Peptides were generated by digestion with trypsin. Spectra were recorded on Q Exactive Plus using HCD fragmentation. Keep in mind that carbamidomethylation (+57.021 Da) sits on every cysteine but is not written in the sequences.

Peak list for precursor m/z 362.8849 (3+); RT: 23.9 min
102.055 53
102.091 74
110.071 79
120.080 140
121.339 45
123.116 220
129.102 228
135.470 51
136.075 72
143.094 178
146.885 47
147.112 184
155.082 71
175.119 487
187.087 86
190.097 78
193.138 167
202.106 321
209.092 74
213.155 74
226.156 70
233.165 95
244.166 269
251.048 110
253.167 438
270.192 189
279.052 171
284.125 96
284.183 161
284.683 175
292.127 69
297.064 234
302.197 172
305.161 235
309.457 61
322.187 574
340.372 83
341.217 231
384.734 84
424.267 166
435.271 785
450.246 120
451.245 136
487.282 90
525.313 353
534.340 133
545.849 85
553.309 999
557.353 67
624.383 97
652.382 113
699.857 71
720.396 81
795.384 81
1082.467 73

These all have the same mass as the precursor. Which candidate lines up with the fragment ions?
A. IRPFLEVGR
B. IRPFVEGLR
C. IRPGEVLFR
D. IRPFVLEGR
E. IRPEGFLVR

Which one? C, IRPGEVLFR. For the b and y ions, the match counts are 4 for A, 4 for B, 9 for C, 4 for D and 6 for E.

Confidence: firm
Identified fragments: Imm-E = 102.055; Imm-F = 120.080; int PG = 155.082; y1 = 175.119; b2-NH3 = 253.167; b2 = 270.192; int PGE = 284.125; y2-NH3 = 305.161; y2 = 322.187; b4 = 424.267; y3 = 435.271; y8++ = 487.282; a5 = 525.313; y4 = 534.340; b5 = 553.309; a6 = 624.383; b6 = 652.382